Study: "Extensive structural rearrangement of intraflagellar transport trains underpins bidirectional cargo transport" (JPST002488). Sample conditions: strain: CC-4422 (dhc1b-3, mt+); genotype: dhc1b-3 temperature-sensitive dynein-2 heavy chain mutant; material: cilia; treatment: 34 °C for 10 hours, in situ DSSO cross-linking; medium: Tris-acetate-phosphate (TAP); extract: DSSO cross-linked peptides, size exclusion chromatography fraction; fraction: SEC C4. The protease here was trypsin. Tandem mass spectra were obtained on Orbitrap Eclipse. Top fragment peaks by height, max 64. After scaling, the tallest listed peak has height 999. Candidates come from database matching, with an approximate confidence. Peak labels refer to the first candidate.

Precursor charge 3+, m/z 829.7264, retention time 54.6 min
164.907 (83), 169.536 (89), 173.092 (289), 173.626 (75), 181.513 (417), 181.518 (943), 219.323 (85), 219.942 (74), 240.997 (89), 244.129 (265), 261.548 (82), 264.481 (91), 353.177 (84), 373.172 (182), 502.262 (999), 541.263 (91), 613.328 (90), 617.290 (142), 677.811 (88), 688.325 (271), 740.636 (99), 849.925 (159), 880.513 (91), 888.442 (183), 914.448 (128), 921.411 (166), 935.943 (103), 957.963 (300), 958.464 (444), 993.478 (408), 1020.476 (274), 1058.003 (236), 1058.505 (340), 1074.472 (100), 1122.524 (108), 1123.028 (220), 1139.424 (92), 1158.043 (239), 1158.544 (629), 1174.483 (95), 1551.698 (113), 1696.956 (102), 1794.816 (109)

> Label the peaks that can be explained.
173.092: b2
244.129: b3
373.172: b4
502.262: y4
617.290: y5
688.325: y6
849.925: y14++
888.442: y8
914.448: y15++
935.943: b17++
957.963: y16++
958.464: y16++ M+1
1058.003: y18++
1058.505: y18++ M+1
1074.472: b10
1122.524: y19++
1123.028: y19++ M+1
1158.043: y20++
1158.544: y20++ M+1

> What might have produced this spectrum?
TAAEEASEERPLWESIADPTER
Confidence in the match: 99%